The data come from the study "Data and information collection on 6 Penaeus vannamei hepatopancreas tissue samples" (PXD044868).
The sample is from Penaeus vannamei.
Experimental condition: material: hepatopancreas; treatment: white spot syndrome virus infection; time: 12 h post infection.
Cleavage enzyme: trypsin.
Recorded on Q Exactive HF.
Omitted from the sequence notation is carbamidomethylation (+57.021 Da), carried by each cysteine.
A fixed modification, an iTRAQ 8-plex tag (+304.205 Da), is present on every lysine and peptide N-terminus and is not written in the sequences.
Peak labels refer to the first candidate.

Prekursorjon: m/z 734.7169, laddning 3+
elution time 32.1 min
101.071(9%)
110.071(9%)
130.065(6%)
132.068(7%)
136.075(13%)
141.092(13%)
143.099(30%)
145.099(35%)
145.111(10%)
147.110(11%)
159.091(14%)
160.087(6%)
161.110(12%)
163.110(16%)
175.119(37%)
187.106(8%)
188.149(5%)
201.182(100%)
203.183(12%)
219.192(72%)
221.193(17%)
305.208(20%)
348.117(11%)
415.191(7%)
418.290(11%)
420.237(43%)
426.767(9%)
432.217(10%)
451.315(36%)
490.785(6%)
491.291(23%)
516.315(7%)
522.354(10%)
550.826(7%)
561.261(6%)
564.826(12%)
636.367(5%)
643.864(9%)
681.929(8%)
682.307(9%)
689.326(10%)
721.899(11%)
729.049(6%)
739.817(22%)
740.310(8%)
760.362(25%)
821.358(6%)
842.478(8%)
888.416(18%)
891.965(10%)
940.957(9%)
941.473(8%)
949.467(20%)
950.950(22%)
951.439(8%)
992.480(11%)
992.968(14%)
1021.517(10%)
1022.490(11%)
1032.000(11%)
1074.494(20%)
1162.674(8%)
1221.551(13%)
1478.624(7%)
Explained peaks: Q immonium at 101.07; W immonium at 159.09; y1 at 175.12; y3-NH3 at 415.19; b1 at 420.24; b2²⁺ at 426.77; y3 at 432.22; b3²⁺ at 491.29; y4 at 561.26; b4²⁺ at 564.83; y5 at 689.33; b6²⁺ at 721.90; precursor-NH3³⁺ at 729.05; y6 at 760.36; y7 at 888.42; y11²⁺ at 891.97; b10-NH3²⁺ at 941.47; y8 at 1074.49; y9 at 1221.55
Suggested sequence: DKEFWQAQEQER
Certainty: 99%
Could also be: none
Modified residues: only the fixed ones; Error: -1.7 ppm; From protein: Eukaryotic translation initiation factor 3 subunit A (C7M84_012979, A0A423SX84); Species: Penaeus vannamei; Precursor neutral mass: 2201.129 Da; Stretches of unproven order: Q10-E11